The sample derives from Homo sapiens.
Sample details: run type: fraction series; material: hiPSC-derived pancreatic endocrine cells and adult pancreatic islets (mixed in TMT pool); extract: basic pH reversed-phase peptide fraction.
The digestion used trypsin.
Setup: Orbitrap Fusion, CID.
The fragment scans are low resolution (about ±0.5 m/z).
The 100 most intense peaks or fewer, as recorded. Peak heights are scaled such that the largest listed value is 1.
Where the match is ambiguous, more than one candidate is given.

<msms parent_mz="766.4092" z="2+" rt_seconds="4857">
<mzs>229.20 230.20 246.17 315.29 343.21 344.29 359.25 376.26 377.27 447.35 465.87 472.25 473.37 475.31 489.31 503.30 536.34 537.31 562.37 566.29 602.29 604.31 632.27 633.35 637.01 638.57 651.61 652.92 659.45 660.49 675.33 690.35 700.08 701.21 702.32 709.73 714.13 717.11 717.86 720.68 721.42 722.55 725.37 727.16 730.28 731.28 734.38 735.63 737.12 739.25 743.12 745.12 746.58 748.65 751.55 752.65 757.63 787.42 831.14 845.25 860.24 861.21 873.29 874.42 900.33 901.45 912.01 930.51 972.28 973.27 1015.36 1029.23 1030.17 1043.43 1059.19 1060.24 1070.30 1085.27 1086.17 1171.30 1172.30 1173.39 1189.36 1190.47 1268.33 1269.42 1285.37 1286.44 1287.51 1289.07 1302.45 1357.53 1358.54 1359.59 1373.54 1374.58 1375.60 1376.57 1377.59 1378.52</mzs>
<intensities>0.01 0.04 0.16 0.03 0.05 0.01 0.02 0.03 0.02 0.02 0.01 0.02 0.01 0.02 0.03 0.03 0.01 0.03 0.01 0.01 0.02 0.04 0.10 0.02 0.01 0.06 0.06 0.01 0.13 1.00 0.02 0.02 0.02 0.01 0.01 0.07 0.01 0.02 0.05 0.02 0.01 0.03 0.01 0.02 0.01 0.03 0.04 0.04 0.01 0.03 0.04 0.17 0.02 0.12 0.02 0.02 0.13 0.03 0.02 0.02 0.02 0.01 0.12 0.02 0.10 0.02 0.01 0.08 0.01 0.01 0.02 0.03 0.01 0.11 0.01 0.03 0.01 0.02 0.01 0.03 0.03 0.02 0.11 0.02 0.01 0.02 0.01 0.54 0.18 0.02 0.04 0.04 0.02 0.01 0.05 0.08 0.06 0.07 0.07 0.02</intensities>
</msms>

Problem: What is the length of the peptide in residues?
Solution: The peptide has 11 residues.

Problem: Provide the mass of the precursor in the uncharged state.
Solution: 1530.804 Da, the result of (m/z minus 1.00728) times 2.

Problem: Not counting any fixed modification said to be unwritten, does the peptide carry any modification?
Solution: Yes, namely a TMT 6/10/11-plex tag on the N-terminus and carbamidomethylation on C2.

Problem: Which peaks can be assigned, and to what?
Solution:
b9	1286.44
b9 M+1	1287.51
b4	745.12
y2	246.17
y6	659.45
b5	873.29
y10	1189.36
b7	1043.43
y8	900.33
b3	632.27
b6	930.51
b1	343.21
b10	1357.53
a3	604.31
y4	489.31
y7	787.42
b2	503.30
a1	315.29
a7	1015.36
b3 M+1	633.35
y10 M+1	1190.47
b10 M+1	1358.54
y8 M+1	901.45
b5 M+1	874.42

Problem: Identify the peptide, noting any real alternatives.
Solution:
- [TMT6plex]-LC[Carbamidomethyl]ELQGLQDAR, 99%

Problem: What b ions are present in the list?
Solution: b1, b2, b3, b4, b5, b6, b7, b9 and b10.

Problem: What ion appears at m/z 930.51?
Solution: m/z 930.51 is assigned as b6, that is, the first 6 residues (LCELQG), charge 1+.